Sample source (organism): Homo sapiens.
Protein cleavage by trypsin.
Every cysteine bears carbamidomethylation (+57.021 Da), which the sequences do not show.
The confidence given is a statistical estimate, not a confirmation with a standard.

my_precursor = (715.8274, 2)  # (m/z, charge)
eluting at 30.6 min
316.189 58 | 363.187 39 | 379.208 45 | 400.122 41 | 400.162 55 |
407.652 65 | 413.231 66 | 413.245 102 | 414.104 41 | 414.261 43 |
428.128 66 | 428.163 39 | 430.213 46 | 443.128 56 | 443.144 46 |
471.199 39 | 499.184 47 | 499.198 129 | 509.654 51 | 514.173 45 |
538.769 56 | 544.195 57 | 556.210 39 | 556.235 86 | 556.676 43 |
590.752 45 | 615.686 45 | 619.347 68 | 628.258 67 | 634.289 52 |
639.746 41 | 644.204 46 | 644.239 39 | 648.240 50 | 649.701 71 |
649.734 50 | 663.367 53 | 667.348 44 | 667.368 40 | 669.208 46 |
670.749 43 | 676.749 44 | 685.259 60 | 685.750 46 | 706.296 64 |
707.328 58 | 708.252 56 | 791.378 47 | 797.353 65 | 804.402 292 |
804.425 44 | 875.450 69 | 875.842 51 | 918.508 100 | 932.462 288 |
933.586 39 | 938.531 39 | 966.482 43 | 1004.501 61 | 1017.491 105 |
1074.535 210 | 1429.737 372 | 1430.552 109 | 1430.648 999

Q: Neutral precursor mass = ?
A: It comes to 1429.640 Da, via (m/z − 1.00728) × 2.

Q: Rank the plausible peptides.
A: LY[Phospho]AAGAGLCVAER
P(correct): 0.99

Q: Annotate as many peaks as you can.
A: {"634.289": "y(5)+", "804.402": "y(7)+", "875.450": "y(8)+", "932.462": "y(9)+", "1074.535": "y(11)+", "428.163": "b(3)+", "499.198": "b(4)+", "556.210": "b(5)+", "797.353": "b(8)+", "400.162": "a(3)+", "471.199": "a(4)+", "707.328": "parent-NH3++", "1430.648": "parent+", "430.213": "int GLCV"}